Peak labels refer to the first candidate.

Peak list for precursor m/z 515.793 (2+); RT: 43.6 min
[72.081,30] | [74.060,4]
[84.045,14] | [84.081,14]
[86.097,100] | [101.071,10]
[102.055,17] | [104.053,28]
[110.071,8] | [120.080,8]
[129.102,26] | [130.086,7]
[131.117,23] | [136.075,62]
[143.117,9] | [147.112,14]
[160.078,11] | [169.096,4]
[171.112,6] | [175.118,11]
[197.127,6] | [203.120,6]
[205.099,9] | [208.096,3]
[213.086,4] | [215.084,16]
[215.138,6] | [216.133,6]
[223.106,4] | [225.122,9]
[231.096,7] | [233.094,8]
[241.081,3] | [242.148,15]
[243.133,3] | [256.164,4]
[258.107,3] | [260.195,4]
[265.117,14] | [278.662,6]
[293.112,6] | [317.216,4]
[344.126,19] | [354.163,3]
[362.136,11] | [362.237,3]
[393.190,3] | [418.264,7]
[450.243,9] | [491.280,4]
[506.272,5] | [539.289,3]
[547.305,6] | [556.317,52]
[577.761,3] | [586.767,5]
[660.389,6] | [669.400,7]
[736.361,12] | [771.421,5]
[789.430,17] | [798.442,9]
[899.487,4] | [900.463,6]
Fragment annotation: imm T (74.06), imm E-H2O (84.05), imm K-NH3 (84.08), imm L/I (86.10), imm Q (101.07), imm E (102.06), y(1)-H2O (129.10), y(1)-NH3 (130.09), y(1) (147.11), b(2)-NH3 (225.12), b(2) (242.15), y(2) (260.20), b(3)-NH3 (354.16), y(4) (418.26), y(8)-H2O²⁺ (450.24), y(5) (547.31), y(6) (660.39), y(7)-H2O (771.42), y(7) (789.43), y(8)-NH3 (900.46)
Putative IDs:
1. LQELEGTIK | 0.99
Mods: none
Formula: C45H79N11O16
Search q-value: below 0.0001
Source protein: Myosin-9 (MYH9, A0A671YDP7)
Protein positions: 1822-1830
Neutral mass: 1029.571 Da

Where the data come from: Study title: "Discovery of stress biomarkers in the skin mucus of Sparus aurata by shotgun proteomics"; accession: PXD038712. The sample derives from Sparus aurata. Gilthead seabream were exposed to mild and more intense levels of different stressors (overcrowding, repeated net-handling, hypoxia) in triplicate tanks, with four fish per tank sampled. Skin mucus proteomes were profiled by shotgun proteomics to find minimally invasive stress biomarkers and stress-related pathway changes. Peptides were generated by digestion with trypsin. Instrument of acquisition: Q Exactive.